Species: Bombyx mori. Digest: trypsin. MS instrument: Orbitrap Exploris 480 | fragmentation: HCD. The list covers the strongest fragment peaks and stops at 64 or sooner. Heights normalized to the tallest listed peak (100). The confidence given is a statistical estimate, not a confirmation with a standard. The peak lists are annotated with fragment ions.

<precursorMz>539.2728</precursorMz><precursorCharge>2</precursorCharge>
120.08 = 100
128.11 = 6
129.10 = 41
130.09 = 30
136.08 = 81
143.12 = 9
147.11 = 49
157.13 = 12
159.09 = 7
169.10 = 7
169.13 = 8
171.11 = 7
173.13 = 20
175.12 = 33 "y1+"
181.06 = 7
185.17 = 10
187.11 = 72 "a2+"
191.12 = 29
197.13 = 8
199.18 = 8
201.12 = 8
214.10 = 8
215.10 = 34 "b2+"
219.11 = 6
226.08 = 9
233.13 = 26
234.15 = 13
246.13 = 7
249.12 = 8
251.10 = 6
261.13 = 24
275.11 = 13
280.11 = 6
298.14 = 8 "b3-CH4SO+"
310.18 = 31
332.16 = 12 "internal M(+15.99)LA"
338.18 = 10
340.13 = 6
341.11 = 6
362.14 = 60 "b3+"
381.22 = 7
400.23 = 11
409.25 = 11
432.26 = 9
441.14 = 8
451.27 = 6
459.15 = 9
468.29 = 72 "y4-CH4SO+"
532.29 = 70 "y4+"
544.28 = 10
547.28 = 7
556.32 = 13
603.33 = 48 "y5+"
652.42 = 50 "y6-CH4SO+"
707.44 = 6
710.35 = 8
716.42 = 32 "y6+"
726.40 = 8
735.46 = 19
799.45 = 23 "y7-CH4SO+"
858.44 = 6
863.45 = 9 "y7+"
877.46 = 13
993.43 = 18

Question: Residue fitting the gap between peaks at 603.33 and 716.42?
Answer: The gap comes to 113.09. The residue that fits is leucine or isoleucine (L/I), residue mass 113.08.

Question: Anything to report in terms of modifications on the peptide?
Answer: Yes, this peptide carries oxidation on M3 and oxidation on M8.

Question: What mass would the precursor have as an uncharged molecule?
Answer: By the relation M = (m/z − 1.00728) × 2, M is 1076.531 Da.

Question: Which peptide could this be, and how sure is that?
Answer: DVM(+15.99)LAPLM(+15.99)R (0.90)

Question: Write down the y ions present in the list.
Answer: y1, y4, y5, y6 and y7.

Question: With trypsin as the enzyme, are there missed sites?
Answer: Missed cleavages: none.